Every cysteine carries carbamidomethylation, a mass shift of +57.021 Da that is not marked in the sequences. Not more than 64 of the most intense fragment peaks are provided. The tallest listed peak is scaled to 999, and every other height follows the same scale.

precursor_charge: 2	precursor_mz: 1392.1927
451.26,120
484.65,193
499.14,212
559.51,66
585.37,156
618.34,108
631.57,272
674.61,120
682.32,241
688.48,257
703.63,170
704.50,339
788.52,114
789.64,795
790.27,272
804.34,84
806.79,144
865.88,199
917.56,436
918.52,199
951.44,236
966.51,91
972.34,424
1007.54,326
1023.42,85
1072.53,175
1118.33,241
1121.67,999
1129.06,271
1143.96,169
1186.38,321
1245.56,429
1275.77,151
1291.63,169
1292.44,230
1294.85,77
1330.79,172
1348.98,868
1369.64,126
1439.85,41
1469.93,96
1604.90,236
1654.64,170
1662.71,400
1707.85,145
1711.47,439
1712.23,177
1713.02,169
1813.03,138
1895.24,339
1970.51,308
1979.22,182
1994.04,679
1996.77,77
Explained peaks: none
Call: unknown
Precursor neutral mass: 2782.371 Da

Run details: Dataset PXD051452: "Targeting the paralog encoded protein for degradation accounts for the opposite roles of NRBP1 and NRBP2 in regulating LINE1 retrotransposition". Organism: Homo sapiens. The study asks how the paralogous pseudokinases NRBP1 and NRBP2 regulate LINE1 retrotransposition. Endogenous NRBP1/2 was immunoprecipitated from MCF-7 cells with an antibody recognising both proteins and compared with a normal rabbit IgG control, in three replicates, to define the interactome. The digest was prepared with trypsin. Fragments were measured at unit resolution, so match them within 0.5 m/z.